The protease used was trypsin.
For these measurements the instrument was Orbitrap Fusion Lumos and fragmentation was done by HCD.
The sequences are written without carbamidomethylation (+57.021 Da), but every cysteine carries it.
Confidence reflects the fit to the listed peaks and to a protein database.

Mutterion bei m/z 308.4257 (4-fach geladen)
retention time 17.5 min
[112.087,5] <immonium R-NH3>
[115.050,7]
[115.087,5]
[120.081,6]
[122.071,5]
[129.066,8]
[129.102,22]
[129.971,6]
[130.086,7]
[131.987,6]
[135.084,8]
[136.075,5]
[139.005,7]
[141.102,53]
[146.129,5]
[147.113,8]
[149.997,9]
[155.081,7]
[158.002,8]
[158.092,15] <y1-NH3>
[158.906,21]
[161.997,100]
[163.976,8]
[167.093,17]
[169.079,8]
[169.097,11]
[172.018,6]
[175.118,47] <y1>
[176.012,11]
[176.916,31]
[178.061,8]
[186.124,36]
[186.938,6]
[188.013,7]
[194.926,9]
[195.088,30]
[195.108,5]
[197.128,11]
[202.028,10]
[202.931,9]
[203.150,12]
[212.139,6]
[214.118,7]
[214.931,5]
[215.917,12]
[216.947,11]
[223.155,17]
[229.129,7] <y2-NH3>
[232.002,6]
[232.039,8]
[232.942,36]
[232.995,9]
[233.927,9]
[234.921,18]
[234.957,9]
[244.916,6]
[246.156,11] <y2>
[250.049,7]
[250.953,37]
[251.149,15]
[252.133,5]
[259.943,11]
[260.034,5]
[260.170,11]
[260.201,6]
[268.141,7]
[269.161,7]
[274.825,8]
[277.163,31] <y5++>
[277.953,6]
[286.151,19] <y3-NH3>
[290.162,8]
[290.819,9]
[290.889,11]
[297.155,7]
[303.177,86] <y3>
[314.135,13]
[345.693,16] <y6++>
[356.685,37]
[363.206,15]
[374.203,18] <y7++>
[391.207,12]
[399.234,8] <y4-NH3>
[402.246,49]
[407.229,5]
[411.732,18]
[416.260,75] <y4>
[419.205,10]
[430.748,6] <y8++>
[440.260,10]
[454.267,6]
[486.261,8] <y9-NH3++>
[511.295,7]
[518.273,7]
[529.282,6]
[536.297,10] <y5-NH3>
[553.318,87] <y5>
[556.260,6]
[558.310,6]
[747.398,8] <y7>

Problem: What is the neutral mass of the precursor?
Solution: M = (m/z − 1.00728) × 4 = 1229.674 Da.

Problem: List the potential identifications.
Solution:
* K[GG]QLGHHIGAR | confident

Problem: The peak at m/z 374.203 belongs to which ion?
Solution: The peak at m/z 374.203 is the ion y7++, which here means the last 7 residues (GHHIGAR), charge 2+.